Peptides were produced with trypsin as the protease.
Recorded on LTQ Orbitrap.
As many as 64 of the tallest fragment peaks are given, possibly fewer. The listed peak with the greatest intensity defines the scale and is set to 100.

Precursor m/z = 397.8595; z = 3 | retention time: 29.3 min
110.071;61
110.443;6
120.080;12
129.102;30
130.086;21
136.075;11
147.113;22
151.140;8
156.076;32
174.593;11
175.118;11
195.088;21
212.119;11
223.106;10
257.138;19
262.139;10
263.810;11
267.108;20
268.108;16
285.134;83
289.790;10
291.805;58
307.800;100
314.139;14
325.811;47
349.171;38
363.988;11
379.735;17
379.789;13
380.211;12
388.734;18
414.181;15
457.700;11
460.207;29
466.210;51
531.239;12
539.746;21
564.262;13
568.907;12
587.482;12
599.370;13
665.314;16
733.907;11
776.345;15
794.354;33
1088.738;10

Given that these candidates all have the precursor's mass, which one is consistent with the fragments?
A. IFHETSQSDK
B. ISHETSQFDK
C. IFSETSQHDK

A = IFHETSQSDK.

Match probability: 99%
Marked peaks: 110.071 = imm. H | 120.080 = imm. F | 129.102 = y1-H2O | 130.086 = y1-NH3 | 147.113 = y1 | 262.139 = y2 | 349.171 = y3 | 380.211 = b3-H2O | 414.181 = int. FHE | 457.700 = y8-NH3^2 | 460.207 = y4-NH3 | 466.210 = y8^2 | 539.746 = y9^2 | 564.262 = y5 | 665.314 = y6 | 776.345 = y7-H2O | 794.354 = y7